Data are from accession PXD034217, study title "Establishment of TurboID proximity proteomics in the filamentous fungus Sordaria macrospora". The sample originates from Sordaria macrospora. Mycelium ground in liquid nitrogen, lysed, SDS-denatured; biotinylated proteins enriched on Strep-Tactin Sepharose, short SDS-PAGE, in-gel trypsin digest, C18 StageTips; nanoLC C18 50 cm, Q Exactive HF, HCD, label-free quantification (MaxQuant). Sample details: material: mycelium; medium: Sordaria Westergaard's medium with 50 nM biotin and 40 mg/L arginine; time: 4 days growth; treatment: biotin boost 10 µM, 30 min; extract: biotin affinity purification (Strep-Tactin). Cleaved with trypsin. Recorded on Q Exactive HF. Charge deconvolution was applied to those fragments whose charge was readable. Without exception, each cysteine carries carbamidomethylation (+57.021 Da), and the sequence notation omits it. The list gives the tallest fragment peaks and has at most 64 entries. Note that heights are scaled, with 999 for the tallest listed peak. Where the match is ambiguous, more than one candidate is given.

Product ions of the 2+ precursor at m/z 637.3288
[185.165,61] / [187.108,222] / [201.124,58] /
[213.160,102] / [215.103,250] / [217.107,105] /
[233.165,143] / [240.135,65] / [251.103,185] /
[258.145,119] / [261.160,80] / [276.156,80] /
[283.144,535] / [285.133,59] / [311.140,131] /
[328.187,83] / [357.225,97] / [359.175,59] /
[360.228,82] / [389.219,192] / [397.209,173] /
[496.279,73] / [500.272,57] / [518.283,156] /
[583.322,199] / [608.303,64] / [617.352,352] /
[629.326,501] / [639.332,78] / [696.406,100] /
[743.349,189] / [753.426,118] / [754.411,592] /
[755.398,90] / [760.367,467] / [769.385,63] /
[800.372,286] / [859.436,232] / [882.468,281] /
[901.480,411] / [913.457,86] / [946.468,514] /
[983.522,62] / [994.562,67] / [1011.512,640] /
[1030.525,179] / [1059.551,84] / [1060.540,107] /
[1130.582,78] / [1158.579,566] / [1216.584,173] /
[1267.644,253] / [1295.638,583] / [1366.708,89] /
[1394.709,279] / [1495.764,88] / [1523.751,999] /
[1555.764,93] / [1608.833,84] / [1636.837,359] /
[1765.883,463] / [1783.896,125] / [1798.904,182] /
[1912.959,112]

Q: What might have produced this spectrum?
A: {"DVLSVMPVEER": "99%"}

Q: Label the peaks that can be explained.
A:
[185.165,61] n/a / [187.108,222] a2+ / [201.124,58] n/a /
[213.160,102] n/a / [215.103,250] b2+ / [217.107,105] n/a /
[233.165,143] n/a / [240.135,65] n/a / [251.103,185] n/a /
[258.145,119] n/a / [261.160,80] n/a / [276.156,80] n/a /
[283.144,535] n/a / [285.133,59] n/a / [311.140,131] n/a /
[328.187,83] b3+ / [357.225,97] n/a / [359.175,59] n/a /
[360.228,82] n/a / [389.219,192] n/a / [397.209,173] b4-H2O+ /
[496.279,73] b5-H2O+ / [500.272,57] n/a / [518.283,156] n/a /
[583.322,199] n/a / [608.303,64] n/a / [617.352,352] n/a /
[629.326,501] y5+ / [639.332,78] n/a / [696.406,100] n/a /
[743.349,189] n/a / [753.426,118] n/a / [754.411,592] n/a /
[755.398,90] n/a / [760.367,467] y6+ / [769.385,63] n/a /
[800.372,286] n/a / [859.436,232] y7+ / [882.468,281] n/a /
[901.480,411] n/a / [913.457,86] n/a / [946.468,514] y8+ /
[983.522,62] n/a / [994.562,67] n/a / [1011.512,640] n/a /
[1030.525,179] n/a / [1059.551,84] y9+ / [1060.540,107] n/a /
[1130.582,78] n/a / [1158.579,566] n/a / [1216.584,173] n/a /
[1267.644,253] n/a / [1295.638,583] n/a / [1366.708,89] n/a /
[1394.709,279] n/a / [1495.764,88] n/a / [1523.751,999] n/a /
[1555.764,93] n/a / [1608.833,84] n/a / [1636.837,359] n/a /
[1765.883,463] n/a / [1783.896,125] n/a / [1798.904,182] n/a /
[1912.959,112] n/a

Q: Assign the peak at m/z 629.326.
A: m/z 629.326 is due to y5+, that is, the last 5 residues (PVEER), charge 1+.

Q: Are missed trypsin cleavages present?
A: No, none.

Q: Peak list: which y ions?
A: y5, y6, y7, y8 and y9.